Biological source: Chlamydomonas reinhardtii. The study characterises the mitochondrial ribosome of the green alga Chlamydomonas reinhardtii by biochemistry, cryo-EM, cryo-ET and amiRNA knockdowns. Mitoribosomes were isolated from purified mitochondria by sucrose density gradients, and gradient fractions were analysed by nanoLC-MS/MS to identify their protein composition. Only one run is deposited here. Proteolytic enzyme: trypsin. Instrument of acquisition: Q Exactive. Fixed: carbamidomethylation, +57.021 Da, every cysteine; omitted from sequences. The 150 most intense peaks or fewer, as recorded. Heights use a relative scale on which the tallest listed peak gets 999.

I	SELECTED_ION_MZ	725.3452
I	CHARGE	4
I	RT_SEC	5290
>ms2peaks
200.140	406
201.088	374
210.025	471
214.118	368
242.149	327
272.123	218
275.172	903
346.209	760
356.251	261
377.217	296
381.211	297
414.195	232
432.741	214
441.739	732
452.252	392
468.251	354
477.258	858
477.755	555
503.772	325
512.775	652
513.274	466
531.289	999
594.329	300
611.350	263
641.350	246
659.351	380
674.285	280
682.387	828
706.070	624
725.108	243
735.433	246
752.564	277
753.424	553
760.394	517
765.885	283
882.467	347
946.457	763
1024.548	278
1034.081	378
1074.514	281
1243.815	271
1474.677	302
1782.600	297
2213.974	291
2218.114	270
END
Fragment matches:
y5	531.289
y2	275.172
b8	682.387
y9	946.457
y3	346.209
b9	753.424
y7	760.394
int(AK)	200.140
b5-NH3	452.252
y6	659.351
int(AE)	201.088
int(AAA)	214.118
b10	882.467
b2	242.149
b7-NH3	594.329
b4-NH3	381.211
y11	1074.514
b12	1024.548
b7	611.350
int(AAE)	272.123
What it could be:
#1 QLVGAAAAAEAAAADGSGGGGGGGGAGETQGQAKQ | 90%
Molecular formula: C115H188N40O48 | Explained intensity: 50% | Cleavages seen: 13 of 34 | Organism: Chlamydomonas reinhardtii | Measured neutral mass: 2897.352 Da | Order taken from the database: Q1-L2, V3-A7, A13-G24, G25-A26, G27-E28, G31-Q32, K34-Q35